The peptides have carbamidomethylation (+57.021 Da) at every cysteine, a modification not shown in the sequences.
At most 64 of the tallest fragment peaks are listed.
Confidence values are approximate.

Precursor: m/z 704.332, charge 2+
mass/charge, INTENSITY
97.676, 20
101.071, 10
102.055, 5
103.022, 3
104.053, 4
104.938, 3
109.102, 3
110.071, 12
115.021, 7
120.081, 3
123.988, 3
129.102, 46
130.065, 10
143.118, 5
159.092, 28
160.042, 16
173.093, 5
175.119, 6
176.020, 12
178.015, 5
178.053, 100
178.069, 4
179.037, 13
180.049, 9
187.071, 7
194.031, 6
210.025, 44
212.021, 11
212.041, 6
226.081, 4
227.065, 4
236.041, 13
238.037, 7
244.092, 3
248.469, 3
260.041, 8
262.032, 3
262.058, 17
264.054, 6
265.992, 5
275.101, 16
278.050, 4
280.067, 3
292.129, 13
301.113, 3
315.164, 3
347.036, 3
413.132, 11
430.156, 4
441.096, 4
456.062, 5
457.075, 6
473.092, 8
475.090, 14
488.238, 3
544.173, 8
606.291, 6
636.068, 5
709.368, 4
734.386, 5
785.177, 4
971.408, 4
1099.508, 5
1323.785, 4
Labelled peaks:
292.129: y2
606.291: y5
734.386: y6
244.092: b2
301.113: b3
430.156: b4
226.081: b2-H2O
227.065: b2-NH3
413.132: b4-NH3
544.173: b5-NH3
971.408: b9-NH3
1099.508: b10-NH3
101.071: a1
102.055: imm(E)
104.053: imm(M)
159.092: imm(W)
Candidates:
1. QDGEMIKGEKWS (99%)
Chemical formula: C60H94N16O21S
Calculated monoisotopic mass: 1406.6500 Da
Intensity explained: 18%
Bonds covered: 6 of 11
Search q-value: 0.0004
Observed mass: 1406.649 Da
Residues the ladder does not order: Q1-D2, M5-I6, G8-K10, W11-S12

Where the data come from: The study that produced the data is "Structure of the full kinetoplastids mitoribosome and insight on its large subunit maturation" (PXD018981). Species in the dataset: Leishmania tarentolae and Trypanosoma cruzi cruzi. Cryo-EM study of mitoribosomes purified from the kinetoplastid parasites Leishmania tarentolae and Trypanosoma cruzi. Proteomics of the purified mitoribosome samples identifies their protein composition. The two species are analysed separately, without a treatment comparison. The proteins were cleaved with trypsin. Fragmentation by HCD; spectra measured on Q Exactive.